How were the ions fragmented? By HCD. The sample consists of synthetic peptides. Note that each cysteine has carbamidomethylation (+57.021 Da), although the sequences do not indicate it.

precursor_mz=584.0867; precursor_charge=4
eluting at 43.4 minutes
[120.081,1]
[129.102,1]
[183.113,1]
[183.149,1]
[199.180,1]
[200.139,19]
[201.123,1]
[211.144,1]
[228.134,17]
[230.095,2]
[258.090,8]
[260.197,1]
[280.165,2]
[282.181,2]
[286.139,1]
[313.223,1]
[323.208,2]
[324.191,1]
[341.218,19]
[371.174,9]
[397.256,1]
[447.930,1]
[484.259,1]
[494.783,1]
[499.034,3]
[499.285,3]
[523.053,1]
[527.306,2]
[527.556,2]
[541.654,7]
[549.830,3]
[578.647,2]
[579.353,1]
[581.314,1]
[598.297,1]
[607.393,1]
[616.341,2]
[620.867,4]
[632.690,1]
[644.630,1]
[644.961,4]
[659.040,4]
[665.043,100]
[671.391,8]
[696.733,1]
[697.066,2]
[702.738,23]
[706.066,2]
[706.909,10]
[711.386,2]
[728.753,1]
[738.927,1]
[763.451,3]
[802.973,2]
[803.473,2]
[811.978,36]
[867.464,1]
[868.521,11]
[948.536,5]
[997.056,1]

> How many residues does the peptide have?
It has 21 residues.

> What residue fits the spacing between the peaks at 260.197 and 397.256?
Observed 137.059, residue mass 137.059, matched to histidine (H).

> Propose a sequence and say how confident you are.
  NLLPCLPLATAAPTRHPIHIK (99%)

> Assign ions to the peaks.
129.102: y1-H2O, 183.149: int. LP-CO, 200.139: a2, 211.144: int. LP, 228.134: b2, 230.095: int. PC-CO, 258.090: int. PC, 260.197: y2, 282.181: int. PLA, 313.223: a3, 323.208: b3-H2O, 324.191: b3-NH3, 341.218: b3, 371.174: int. LPC, 397.256: y3, 447.930: y12³⁺, 484.259: int. LLPC, 499.034: y18⁴⁺, 499.285: y18⁴⁺ isotope, 527.306: y19⁴⁺, 527.556: y19⁴⁺ isotope, 541.654: y15³⁺, 549.830: y9²⁺, 579.353: y16³⁺, 581.314: int. PCLPL, 598.297: b5, 607.393: y5, 620.867: y11²⁺, 632.690: y17³⁺, 665.043: y18³⁺, 671.391: y12²⁺, 702.738: y19³⁺, 706.909: y13²⁺, 711.386: b6, 763.451: y14²⁺, 802.973: y15-H2O²⁺, 803.473: y15-H2O²⁺ isotope, 811.978: y15²⁺, 868.521: y16²⁺, 948.536: y17²⁺, 997.056: y18²⁺